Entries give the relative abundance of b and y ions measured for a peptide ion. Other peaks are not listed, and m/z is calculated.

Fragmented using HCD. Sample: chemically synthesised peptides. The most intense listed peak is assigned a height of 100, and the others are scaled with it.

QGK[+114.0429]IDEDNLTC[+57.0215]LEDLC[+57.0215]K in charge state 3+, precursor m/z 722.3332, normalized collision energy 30
(1151.543,13%) "y9";
(1127.533,4%) "b9";
(1038.459,100%) "y8";
(1014.449,16%) "b8";
(937.412,88%) "y7";
(900.406,5%) "b7";
(785.379,6%) "b6";
(777.381,61%) "y6";
(664.297,56%) "y5";
(576.275,3%) "y9²⁺";
(564.270,6%) "b9²⁺";
(535.254,34%) "y4";
(519.733,8%) "y8²⁺";
(507.728,5%) "b8²⁺";
(469.210,14%) "y7²⁺";
(420.228,33%) "y3";
(307.143,41%) "y2";
(186.087,4%) "b2";
(147.113,14%) "y1"

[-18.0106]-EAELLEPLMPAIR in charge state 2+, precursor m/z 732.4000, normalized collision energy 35
(1039.597,11%) "y9";
(926.513,32%) "y8";
(797.470,100%) "y7";
(700.417,3%) "y6";
(667.330,2%) "b6";
(587.333,5%) "y5";
(538.287,8%) "b5";
(456.293,23%) "y4";
(425.203,41%) "b4";
(399.239,3%) "y7²⁺";
(312.119,21%) "b3";
(288.203,2%) "y2";
(183.076,3%) "b2";
(175.119,5%) "y1"

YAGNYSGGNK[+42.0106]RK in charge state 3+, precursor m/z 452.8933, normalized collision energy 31
(1065.544,2%) "y9";
(951.501,18%) "y8";
(788.437,83%) "y7";
(701.405,61%) "y6";
(644.384,13%) "y5";
(597.305,84%) "y11²⁺";
(587.362,5%) "y4";
(561.786,100%) "y10²⁺";
(533.275,19%) "y9²⁺";
(476.254,43%) "y8²⁺";
(473.319,5%) "y3";
(406.172,5%) "b4";
(394.722,36%) "y7²⁺";
(351.206,19%) "y6²⁺";
(322.696,3%) "y5²⁺";
(303.214,3%) "y2";
(292.129,2%) "b3";
(235.108,24%) "b2";
(147.113,6%) "y1"

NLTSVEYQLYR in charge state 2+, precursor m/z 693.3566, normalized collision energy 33
(1158.579,100%) "y9";
(1057.531,72%) "y8";
(970.499,32%) "y7";
(871.431,61%) "y6";
(742.388,44%) "y5";
(579.325,14%) "y4";
(451.266,12%) "y3";
(338.182,14%) "y2";
(329.182,14%) "b3";
(228.134,52%) "b2";
(175.119,20%) "y1"

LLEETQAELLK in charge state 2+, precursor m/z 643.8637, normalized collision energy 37
(1173.636,11%) "y10";
(1060.552,73%) "y9";
(1027.531,1%) "b9";
(931.509,43%) "y8";
(802.467,53%) "y7";
(785.404,7%) "b7";
(714.367,1%) "b6";
(701.419,19%) "y6";
(573.361,54%) "y5";
(502.324,38%) "y4";
(485.261,2%) "b4";
(401.737,1%) "y7²⁺";
(373.281,47%) "y3";
(356.218,13%) "b3";
(260.197,40%) "y2";
(227.175,100%) "b2";
(147.113,38%) "y1"

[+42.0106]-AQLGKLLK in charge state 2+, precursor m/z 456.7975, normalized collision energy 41
(671.481,17%) "y6";
(653.398,10%) "b6";
(558.397,38%) "y5";
(501.376,6%) "y4";
(412.219,11%) "b4";
(373.281,37%) "y3";
(355.198,16%) "b3";
(336.244,4%) "y6²⁺";
(327.203,6%) "b6²⁺";
(279.702,4%) "y5²⁺";
(260.197,46%) "y2";
(242.114,100%) "b2";
(147.113,65%) "y1"

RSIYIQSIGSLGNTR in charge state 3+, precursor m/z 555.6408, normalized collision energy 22
(1105.600,4%) "b10";
(1018.568,2%) "b9";
(961.547,5%) "b8";
(904.485,13%) "y9";
(848.462,28%) "b7";
(817.453,7%) "y8";
(761.430,15%) "b6";
(704.369,100%) "y7";
(647.347,16%) "y6";
(633.372,21%) "b5";
(560.315,9%) "y5";
(553.304,7%) "b10²⁺";
(516.775,2%) "y10²⁺";
(509.788,8%) "b9²⁺";
(481.277,5%) "b8²⁺";
(447.231,49%) "y4";
(424.735,20%) "b7²⁺";
(409.230,5%) "y8²⁺";
(390.210,2%) "y3";
(381.219,11%) "b6²⁺";
(357.224,1%) "b3";
(352.688,4%) "y7²⁺";
(317.190,5%) "b5²⁺";
(280.661,1%) "y5²⁺";
(175.119,1%) "y1"

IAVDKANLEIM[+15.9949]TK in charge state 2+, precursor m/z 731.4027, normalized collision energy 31
(1277.677,12%) "y11";
(1214.645,6%) "b11";
(1178.609,33%) "y10";
(1063.582,15%) "y9";
(954.525,15%) "b9";
(935.487,55%) "y8";
(864.450,33%) "y7";
(750.407,9%) "y6";
(712.399,12%) "b7";
(674.861,33%) "y12²⁺";
(639.342,42%) "y11²⁺";
(637.323,24%) "y5";
(598.356,15%) "b6";
(589.808,24%) "y10²⁺";
(532.294,27%) "y9²⁺";
(527.319,12%) "b5";
(508.280,24%) "y4";
(399.224,21%) "b4";
(395.196,30%) "y3";
(284.197,15%) "b3";
(248.160,30%) "y2";
(185.128,100%) "b2";
(147.113,39%) "y1"

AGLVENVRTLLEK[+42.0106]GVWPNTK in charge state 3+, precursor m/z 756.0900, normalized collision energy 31
(1295.732,8%) "b12";
(1213.658,5%) "y10";
(1166.689,9%) "b11";
(1100.573,8%) "y9";
(1053.605,13%) "b10";
(1013.060,17%) "y17²⁺";
(971.531,11%) "y8";
(963.526,29%) "y16²⁺";
(940.521,14%) "b9";
(899.005,9%) "y15²⁺";
(841.983,2%) "y14²⁺";
(839.473,3%) "b8";
(801.425,37%) "y7";
(792.449,7%) "y13²⁺";
(761.933,2%) "b14²⁺";
(744.404,6%) "y6";
(683.372,2%) "b7";
(645.336,43%) "y5";
(486.269,5%) "y8²⁺";
(470.261,2%) "b5";
(459.256,100%) "y4";
(362.203,6%) "y3";
(341.218,9%) "b4";
(248.160,11%) "y2";
(242.150,48%) "b3";
(147.113,8%) "y1";
(129.066,2%) "b2"

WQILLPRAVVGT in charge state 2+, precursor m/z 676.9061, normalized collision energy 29
(1233.747,3%) "b11";
(1176.725,5%) "b10";
(1166.726,5%) "y11";
(1077.657,8%) "b9";
(1038.667,100%) "y10";
(978.588,2%) "b8";
(925.583,68%) "y9";
(812.499,36%) "y8";
(699.415,73%) "y7";
(654.397,6%) "b5";
(602.362,2%) "y6";
(588.866,3%) "b10²⁺";
(541.313,14%) "b4";
(539.332,3%) "b9²⁺";
(489.798,2%) "b8²⁺";
(428.229,34%) "b3";
(315.145,95%) "b2";
(276.155,2%) "y3";
(177.087,5%) "y2";
(120.066,3%) "y1"

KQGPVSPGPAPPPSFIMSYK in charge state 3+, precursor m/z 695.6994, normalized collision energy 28
(1237.629,2%) "y11";
(1166.591,46%) "y10";
(1069.539,34%) "y9";
(972.486,21%) "y8";
(919.500,60%) "b10";
(886.458,2%) "y17²⁺";
(875.433,3%) "y7";
(788.401,4%) "y6";
(751.410,24%) "b8";
(744.881,4%) "y14²⁺";
(696.355,24%) "y13²⁺";
(694.388,2%) "b7";
(597.336,10%) "b6";
(583.799,100%) "y10²⁺";
(535.273,31%) "y9²⁺";
(510.303,4%) "b5";
(508.780,7%) "b11²⁺";
(486.747,6%) "y8²⁺";
(460.253,12%) "b10²⁺";
(424.735,5%) "b9²⁺";
(376.208,3%) "b8²⁺";
(147.113,3%) "y1"